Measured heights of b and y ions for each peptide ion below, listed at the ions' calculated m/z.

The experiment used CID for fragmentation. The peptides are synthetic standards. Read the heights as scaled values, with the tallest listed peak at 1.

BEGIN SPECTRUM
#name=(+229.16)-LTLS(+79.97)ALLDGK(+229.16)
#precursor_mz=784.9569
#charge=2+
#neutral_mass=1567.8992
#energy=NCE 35
Peak m/z	abundance	ion
343.254	0.100	b1
376.276	0.090	y1
433.297	1.000	y2
444.302	0.090	b2
548.324	0.160	y3
557.386	0.140	b3
613.833	0.010	y9^2
661.408	0.180	y4
724.384	0.020	b4
774.492	0.080	y5
845.529	0.330	y6
908.506	0.110	b6
1012.528	0.080	y7
1021.590	0.100	b7
1125.612	0.020	y8
1136.617	0.390	b8
1193.638	0.020	b9
1226.660	0.040	y9
END SPECTRUM

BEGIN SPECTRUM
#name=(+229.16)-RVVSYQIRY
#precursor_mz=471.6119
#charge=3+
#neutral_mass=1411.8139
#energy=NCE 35
Peak m/z	abundance	ion
193.639	0.010	b1^2
336.224	0.010	b4^2
417.755	1.000	b5^2
451.266	0.030	y3
481.785	0.070	b6^2
538.327	0.040	b7^2
579.325	0.030	y4
742.388	0.020	y5
829.420	0.020	y6
END SPECTRUM

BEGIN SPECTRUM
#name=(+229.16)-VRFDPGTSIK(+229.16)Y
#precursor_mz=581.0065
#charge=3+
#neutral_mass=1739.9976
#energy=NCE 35
Peak m/z	abundance	ion
243.174	0.030	b2^2
374.221	1.000	b4^2
501.782	0.010	b7^2
539.339	0.040	y2
545.298	0.010	b8^2
652.423	0.010	y3
739.455	0.010	y4
747.435	0.020	b4
994.577	0.280	y7
END SPECTRUM

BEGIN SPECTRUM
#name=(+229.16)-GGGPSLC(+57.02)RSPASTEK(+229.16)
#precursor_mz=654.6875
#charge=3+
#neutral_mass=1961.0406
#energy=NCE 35
Peak m/z	abundance	ion
287.192	0.044	b1
344.213	0.022	b2
376.276	0.378	y1
401.235	0.133	b3
431.248	0.111	y6^2
474.764	0.067	y7^2
498.287	0.022	b4
505.318	0.156	y2
507.771	1.000	b8^2
551.287	0.378	b9^2
552.814	0.111	y8^2
585.319	0.156	b5
599.814	0.111	b10^2
606.366	0.355	y3
635.332	0.378	b11^2
678.848	0.133	b12^2
693.398	0.267	y4
698.403	0.400	b6
729.372	0.133	b13^2
764.435	0.133	y5
781.414	0.133	y12^2
793.893	0.600	b14^2
809.925	0.044	y13^2
838.435	0.156	y14^2
858.434	0.267	b7
861.488	0.711	y6
948.520	0.378	y7
1014.535	0.022	b8
END SPECTRUM

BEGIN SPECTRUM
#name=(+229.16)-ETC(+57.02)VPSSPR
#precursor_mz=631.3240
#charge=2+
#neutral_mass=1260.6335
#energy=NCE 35
Peak m/z	abundance	ion
272.172	0.141	y2
321.682	0.035	y6^2
359.213	0.353	b1
401.697	0.047	y7^2
446.236	0.047	y4
460.260	0.259	b2
543.289	0.741	y5
620.291	0.577	b3
642.357	0.129	y6
719.360	1.000	b4
802.388	0.271	y7
816.412	0.094	b5
903.444	0.847	b6
990.476	0.459	b7
1087.529	0.153	b8
END SPECTRUM

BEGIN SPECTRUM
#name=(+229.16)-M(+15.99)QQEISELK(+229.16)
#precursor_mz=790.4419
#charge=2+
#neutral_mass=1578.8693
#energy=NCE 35
Peak m/z	abundance	ion
376.276	1.000	y1
489.360	1.000	y2
705.434	1.000	y4
818.518	1.000	y5
END SPECTRUM